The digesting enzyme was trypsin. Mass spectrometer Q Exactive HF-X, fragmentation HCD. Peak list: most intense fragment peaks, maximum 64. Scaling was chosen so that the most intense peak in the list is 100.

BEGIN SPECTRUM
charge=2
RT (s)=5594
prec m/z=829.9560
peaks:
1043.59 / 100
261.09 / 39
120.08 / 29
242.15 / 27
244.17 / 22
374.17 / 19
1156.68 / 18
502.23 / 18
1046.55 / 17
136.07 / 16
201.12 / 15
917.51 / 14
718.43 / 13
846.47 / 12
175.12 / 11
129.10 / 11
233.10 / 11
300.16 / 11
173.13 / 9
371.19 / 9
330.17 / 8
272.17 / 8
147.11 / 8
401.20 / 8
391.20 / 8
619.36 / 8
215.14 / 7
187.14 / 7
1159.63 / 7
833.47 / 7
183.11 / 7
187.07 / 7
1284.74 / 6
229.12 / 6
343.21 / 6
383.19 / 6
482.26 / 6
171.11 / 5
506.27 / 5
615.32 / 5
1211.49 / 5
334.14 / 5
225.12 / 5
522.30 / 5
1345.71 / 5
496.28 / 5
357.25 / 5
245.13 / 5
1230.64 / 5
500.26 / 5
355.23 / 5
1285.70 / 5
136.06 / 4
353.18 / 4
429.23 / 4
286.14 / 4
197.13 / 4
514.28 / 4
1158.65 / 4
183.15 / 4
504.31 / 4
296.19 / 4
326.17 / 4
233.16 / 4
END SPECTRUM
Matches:
1. VTLDALEAGAVDFLPK [almost certain, 99%]
Mods: none; Molecular formula: C76H123N17O24; Calculated monoisotopic mass: 1657.8927 Da; Error: +2.9 ppm; Bond coverage: 13 of 15; Neutral mass: 1657.897 Da; Order not shown by the fragments: V1-T2, G9-A10
Peak labels:
imm F 120.08
y1-H2O 129.10
y1 147.11
a2 173.13
b2-H2O 183.11
b2 201.12
y2 244.17
internal-AVD 286.14
b3-H2O 296.19
internal-LDA 300.16
internal-TLD 330.17
y3 357.25
internal-LEAG 371.19
internal-TLDA 401.20
b4 429.23
b5-H2O 482.26
b5 500.26
y4 504.31
y5 619.36
y6 718.43
y8 846.47
y9 917.51
y10 1046.55
y11 1159.63
y13 1345.71
Probably co-isolated: MELQLPLDVIYAPR (2+, m/z 829.45): y1 175.12, b2 261.09, b3 374.17, b4 502.23, y4 506.27, b5 615.32, y9 1043.59, y10 1156.68, y11 1284.74